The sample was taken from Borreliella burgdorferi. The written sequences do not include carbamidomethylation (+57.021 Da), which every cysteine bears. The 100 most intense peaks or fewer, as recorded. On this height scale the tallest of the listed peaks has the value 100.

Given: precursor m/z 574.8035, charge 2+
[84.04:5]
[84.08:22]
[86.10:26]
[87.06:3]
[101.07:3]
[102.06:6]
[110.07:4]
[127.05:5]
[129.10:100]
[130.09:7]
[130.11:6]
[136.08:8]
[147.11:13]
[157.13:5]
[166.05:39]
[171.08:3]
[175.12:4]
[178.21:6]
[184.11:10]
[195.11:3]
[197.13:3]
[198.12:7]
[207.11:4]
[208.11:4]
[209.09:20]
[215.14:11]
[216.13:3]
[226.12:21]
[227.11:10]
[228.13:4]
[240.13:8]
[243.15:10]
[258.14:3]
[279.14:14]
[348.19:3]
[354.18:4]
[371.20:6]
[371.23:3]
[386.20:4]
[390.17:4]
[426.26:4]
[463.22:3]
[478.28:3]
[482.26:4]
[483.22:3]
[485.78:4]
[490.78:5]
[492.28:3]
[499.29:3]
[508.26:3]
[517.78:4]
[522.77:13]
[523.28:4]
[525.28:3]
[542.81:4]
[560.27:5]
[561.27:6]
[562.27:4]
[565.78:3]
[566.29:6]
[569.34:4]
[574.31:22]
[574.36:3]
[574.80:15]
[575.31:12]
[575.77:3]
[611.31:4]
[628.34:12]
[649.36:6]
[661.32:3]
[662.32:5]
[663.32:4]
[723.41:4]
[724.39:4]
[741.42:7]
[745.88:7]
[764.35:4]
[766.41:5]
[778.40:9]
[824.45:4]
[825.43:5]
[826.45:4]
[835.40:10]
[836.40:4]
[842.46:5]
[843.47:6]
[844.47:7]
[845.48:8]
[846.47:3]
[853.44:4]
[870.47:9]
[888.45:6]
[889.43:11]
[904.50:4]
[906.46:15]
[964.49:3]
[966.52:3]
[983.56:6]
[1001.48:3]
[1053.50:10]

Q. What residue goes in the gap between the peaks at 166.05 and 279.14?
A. A gap of 113.09 fits leucine or isoleucine (L/I), residue mass 113.08.

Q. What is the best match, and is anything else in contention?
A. NKQEKLELM[Oxidation]
Certainty: 0.99

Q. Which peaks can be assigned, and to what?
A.
166.05	y1
86.10	immonium L/I
84.08	immonium K-NH3
226.12	b2-NH3
906.46	y7
574.80	parent^2
279.14	y2
575.31	parent^2 13C
628.34	b5
889.43	y7-NH3
215.14	y2-CH4SO
243.15	b2
778.40	y6
870.47	b7
741.42	b6
983.56	b8
371.20	b3
566.29	parent-NH3^2
649.36	y5
888.45	y7-H2O
102.06	immonium E
843.47	a7 13C
842.46	a7
84.04	immonium E-H2O
485.78	y8-CH4SO^2
354.18	b3-NH3
723.41	b6-H2O
542.81	parent-CH4SO^2
390.17	y3-H2O
517.78	y8^2
386.20	internal KQE
853.44	b7-NH3
87.06	a1
101.07	immonium Q
371.23	internal EKL
492.28	b8^2
966.52	b8-NH3
499.29	internal QEKL
483.22	b4-NH3

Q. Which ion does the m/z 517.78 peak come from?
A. The peak at m/z 517.78 is assigned to y8^2, which represents the last 8 residues (KQEKLELM), charge 2+.

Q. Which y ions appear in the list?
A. y1, y2, y5, y6, y7 and y8.

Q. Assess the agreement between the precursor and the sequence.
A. Calculated m/z: 574.8026; error: +1.5 ppm.